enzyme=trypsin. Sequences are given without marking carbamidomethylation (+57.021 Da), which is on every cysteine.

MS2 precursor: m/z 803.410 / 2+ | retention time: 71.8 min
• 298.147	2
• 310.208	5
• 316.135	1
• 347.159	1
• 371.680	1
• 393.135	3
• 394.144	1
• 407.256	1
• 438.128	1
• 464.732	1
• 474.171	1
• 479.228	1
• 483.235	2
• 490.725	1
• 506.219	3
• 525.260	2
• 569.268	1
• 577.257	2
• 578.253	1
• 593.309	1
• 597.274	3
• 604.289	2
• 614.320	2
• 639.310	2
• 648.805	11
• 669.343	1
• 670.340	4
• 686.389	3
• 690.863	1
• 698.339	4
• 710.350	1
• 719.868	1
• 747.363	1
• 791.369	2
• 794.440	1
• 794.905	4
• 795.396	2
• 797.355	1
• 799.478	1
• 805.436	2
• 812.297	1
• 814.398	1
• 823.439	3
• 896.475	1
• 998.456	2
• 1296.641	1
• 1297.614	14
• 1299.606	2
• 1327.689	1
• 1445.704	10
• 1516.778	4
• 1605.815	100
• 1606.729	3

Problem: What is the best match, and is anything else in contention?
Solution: LPVPMMNILNGGAHAA (0.99)

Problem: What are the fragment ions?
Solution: {"298.147": "y3", "483.235": "y6", "597.274": "y7", "710.350": "y8", "823.439": "y9", "1296.641": "y13", "648.805": "y13^2", "698.339": "y14^2", "310.208": "b3", "669.343": "b6", "896.475": "b8", "1516.778": "b15", "794.905": "parent-NH3^2", "1605.815": "parent"}

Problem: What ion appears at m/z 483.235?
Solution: The signal at m/z 483.235 corresponds to y6, namely the last 6 residues (GGAHAA), charge 1+.

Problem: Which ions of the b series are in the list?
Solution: b3, b6, b8 and b15.

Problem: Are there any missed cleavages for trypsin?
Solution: No missed sites.